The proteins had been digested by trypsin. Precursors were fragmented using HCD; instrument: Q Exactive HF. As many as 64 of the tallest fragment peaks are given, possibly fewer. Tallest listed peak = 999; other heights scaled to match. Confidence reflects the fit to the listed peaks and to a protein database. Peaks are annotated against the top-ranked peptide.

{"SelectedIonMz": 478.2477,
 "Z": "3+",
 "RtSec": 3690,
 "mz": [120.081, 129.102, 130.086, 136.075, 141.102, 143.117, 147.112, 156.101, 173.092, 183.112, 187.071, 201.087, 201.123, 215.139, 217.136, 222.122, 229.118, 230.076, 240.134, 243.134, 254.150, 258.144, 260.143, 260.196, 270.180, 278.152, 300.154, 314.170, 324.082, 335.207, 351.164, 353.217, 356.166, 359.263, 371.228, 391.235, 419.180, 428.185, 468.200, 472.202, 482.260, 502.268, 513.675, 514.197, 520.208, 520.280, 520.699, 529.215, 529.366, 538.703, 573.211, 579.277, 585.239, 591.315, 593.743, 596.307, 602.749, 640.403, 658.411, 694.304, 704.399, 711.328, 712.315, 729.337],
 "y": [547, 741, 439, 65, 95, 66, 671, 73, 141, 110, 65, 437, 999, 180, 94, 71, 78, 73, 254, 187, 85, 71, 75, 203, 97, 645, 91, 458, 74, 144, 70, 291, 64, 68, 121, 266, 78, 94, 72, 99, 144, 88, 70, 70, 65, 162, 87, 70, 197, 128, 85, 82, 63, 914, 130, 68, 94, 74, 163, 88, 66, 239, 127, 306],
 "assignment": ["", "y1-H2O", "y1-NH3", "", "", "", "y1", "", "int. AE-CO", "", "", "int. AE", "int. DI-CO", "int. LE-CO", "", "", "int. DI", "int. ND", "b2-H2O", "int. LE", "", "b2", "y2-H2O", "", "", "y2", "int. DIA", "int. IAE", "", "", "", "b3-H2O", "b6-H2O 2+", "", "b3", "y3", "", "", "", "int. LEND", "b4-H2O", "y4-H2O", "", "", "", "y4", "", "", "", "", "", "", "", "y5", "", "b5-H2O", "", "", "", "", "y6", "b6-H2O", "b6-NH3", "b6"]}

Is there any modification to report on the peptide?
The answer is no.

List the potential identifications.
EKLENDIAEIMK
Chance of being right: 99%
Runners-up: none

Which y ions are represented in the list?
y1, y2, y3, y4, y5 and y6.